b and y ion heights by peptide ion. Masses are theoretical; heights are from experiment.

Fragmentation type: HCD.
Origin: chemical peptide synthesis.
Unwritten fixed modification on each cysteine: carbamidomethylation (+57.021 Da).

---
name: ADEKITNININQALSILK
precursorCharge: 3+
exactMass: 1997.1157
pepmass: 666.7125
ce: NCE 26
mz_array: [147.113, 187.071, 260.197, 316.114, 373.281, 386.695, 443.237, 443.771, 460.313, 500.259, 556.801, 557.293, 573.397, 613.822, 644.434, 658.341, 677.852, 713.370, 813.428, 885.468, 886.536, 906.533, 999.511, 1112.595, 1113.663]
intensity_array: [12, 7, 12, 2, 3, 3, 9, 6, 22, 27, 14, 20, 24, 2, 40, 13, 9, 9, 8, 41, 100, 4, 35, 9, 24]
assignment: ["y1", "b2", "y2", "b3", "y3", "b7(2+)", "b8(2+)", "y8(2+)", "y4", "b9(2+)", "b10(2+)", "b5", "y5", "b11(2+)", "y6", "b6", "b12(2+)", "b13(2+)", "b15(2+)", "b8", "y8", "y16(2+)", "b9", "b10", "y10"]

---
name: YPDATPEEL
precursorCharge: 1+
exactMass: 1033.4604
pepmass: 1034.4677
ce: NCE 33
mz_array: [132.102, 261.123, 376.150, 390.187, 447.187, 487.240, 548.235, 588.288, 774.330, 871.404, 903.373]
intensity_array: [8, 12, 34, 7, 32, 100, 36, 16, 5, 6, 6]
assignment: ["y1", "b2", "b3", "y3", "b4", "y4", "b5", "y5", "b7", "y8", "b8"]

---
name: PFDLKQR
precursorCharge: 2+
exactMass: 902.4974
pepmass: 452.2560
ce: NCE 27
mz_array: [175.119, 245.128, 272.682, 303.178, 330.195, 360.155, 403.730, 431.272, 473.239, 544.357, 601.334, 659.383, 729.393, 806.452]
intensity_array: [8, 23, 4, 11, 7, 28, 40, 20, 5, 33, 2, 100, 2, 60]
assignment: ["y1", "b2", "y4(2+)", "y2", "y5(2+)", "b3", "y6(2+)", "y3", "b4", "y4", "b5", "y5", "b6", "y6"]

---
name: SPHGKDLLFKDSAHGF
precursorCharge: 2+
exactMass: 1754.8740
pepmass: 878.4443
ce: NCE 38
mz_array: [166.086, 185.092, 223.108, 322.151, 360.167, 379.172, 431.204, 511.259, 518.236, 622.294, 633.263, 735.378, 761.358, 786.402, 908.426, 1021.510, 1249.621, 1377.716, 1434.738]
intensity_array: [13, 13, 11, 37, 100, 9, 12, 9, 12, 9, 13, 8, 23, 13, 15, 12, 9, 7, 11]
assignment: ["y1", "b2", "y2", "b3", "y3", "b4", "y4", "y9(2+)", "y5", "b6", "y6", "b7", "y7", "y14(2+)", "y8", "y9", "y11", "y12", "y13"]

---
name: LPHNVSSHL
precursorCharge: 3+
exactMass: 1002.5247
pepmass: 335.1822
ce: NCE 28
mz_array: [132.102, 269.161, 348.203, 356.193, 397.201, 436.722, 443.225, 445.728, 462.246, 542.293, 656.336, 793.395]
intensity_array: [9, 40, 7, 17, 100, 10, 34, 58, 5, 17, 66, 16]
assignment: ["y1", "y2", "b3", "y3", "y7(2+)", "b8(2+)", "y4", "y8(2+)", "b4", "y5", "y6", "y7"]

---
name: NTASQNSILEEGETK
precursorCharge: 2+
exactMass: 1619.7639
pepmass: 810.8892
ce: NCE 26
mz_array: [147.113, 216.098, 248.160, 287.135, 374.167, 377.203, 434.225, 502.226, 563.267, 616.269, 624.309, 667.825, 692.310, 703.344, 753.868, 805.394, 816.385, 918.478, 929.469, 1005.510, 1058.511, 1119.553, 1187.554, 1247.611, 1334.643, 1373.618, 1405.681, 1474.666]
intensity_array: [6, 91, 15, 25, 14, 4, 27, 10, 30, 7, 5, 7, 40, 12, 10, 66, 7, 26, 4, 48, 4, 61, 2, 34, 100, 3, 52, 2]
assignment: ["y1", "b2", "y2", "b3", "b4", "y3", "y4", "b5", "y5", "b6", "y11(2+)", "y12(2+)", "y6", "y13(2+)", "y14(2+)", "y7", "b8", "y8", "b9", "y9", "b10", "y10", "b11", "y11", "y12", "b13", "y13", "b14"]

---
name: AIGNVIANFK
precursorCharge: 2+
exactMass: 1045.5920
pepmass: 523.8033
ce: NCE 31
mz_array: [147.113, 185.128, 242.150, 294.181, 356.193, 408.224, 455.261, 479.261, 592.345, 691.414, 805.457, 862.478]
intensity_array: [3, 24, 5, 7, 4, 12, 7, 28, 41, 15, 10, 100]
assignment: ["y1", "b2", "b3", "y2", "b4", "y3", "b5", "y4", "y5", "y6", "y7", "y8"]

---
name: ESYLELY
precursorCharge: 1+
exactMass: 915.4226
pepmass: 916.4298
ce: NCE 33
mz_array: [182.081, 217.082, 295.165, 380.145, 493.229, 622.272]
intensity_array: [29, 22, 25, 100, 49, 24]
assignment: ["y1", "b2", "y2", "b3", "b4", "b5"]

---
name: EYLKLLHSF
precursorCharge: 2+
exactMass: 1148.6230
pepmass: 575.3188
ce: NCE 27
mz_array: [166.086, 253.118, 293.113, 390.177, 449.263, 492.779, 616.345, 744.440, 760.460, 857.524, 897.519]
intensity_array: [92, 100, 74, 63, 45, 79, 45, 96, 50, 96, 53]
assignment: ["y1", "y2", "b2", "y3", "b7(2+)", "b8(2+)", "y5", "y6", "b6", "y7", "b7"]

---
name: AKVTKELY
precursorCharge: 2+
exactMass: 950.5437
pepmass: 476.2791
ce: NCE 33
mz_array: [182.081, 200.139, 295.165, 299.208, 385.742, 400.255, 424.208, 440.761, 528.350, 552.303, 653.350, 657.393, 752.419, 770.477, 880.514]
intensity_array: [100, 96, 19, 42, 9, 7, 8, 40, 5, 47, 78, 20, 94, 18, 9]
assignment: ["y1", "b2", "y2", "b3", "b7(2+)", "b4", "y3", "y7(2+)", "b5", "y4", "y5", "b6", "y6", "b7", "y7"]

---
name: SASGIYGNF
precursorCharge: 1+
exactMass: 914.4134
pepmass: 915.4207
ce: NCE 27
mz_array: [159.076, 166.086, 246.108, 280.129, 303.130, 337.151, 416.214, 500.214, 579.277, 613.298, 636.299, 670.320, 750.342, 757.352]
intensity_array: [5, 2, 5, 38, 53, 15, 77, 100, 32, 6, 15, 6, 13, 14]
assignment: ["b2", "y1", "b3", "y2", "b4", "y3", "b5", "y4", "b6", "y5", "b7", "y6", "b8", "y7"]